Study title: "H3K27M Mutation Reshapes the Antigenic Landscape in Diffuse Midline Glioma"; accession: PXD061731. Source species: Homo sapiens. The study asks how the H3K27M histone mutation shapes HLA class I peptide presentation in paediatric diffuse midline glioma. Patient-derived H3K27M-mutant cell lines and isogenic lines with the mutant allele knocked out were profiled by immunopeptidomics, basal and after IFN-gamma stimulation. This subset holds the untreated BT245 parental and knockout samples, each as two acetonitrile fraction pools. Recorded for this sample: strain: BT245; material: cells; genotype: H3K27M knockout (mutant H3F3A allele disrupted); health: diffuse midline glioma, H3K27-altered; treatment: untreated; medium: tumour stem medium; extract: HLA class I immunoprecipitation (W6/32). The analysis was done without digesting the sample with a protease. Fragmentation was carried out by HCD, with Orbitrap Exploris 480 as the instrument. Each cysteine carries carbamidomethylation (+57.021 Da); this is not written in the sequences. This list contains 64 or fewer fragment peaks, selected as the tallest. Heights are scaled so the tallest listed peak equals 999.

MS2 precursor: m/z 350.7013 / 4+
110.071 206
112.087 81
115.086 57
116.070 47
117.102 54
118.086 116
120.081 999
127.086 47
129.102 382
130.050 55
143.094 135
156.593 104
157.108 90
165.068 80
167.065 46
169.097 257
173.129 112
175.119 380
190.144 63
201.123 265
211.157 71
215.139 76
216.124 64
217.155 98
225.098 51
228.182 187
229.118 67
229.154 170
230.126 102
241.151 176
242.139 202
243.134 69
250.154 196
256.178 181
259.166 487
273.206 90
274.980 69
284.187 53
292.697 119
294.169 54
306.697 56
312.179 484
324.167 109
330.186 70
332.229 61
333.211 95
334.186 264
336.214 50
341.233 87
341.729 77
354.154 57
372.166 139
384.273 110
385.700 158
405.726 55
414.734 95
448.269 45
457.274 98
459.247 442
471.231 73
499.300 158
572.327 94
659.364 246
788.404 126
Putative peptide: RVKDLESLFHR
Certainty: 0.99
Not ruled out: none
Mods: none
Theoretical neutral mass: 1398.7732 Da
Precursor mass error: +2.1 ppm
Explained intensity: 58%
Cleavages seen: 9 of 10
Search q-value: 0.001
Protein match: Lamin-B2 (LMNB2, Q03252)
Protein positions: 148-158
Species: Homo sapiens
Neutral mass: 1398.776 Da
Order not shown by the fragments: R1-V2
Fragment ions:
110.071 → imm. H
112.087 → imm. R-NH3
120.081 → b2-NH3++
156.593 → y2++
157.108 → y1-H2O+
173.129 → int. SL-CO
175.119 → y1+
201.123 → int. SL
215.139 → int. LE-CO
228.182 → a2+
229.118 → int. DL
230.126 → y3++
241.151 → b4-H2O++
243.134 → int. LE
250.154 → b4++
256.178 → b2+
294.169 → y2-H2O+
306.697 → b5++
312.179 → y2+
330.186 → y5++
384.273 → b3+
385.700 → y6-H2O++
405.726 → b7-H2O++
414.734 → b7++
459.247 → y3+
499.300 → b4+
572.327 → y4+
659.364 → y5+
788.404 → y6+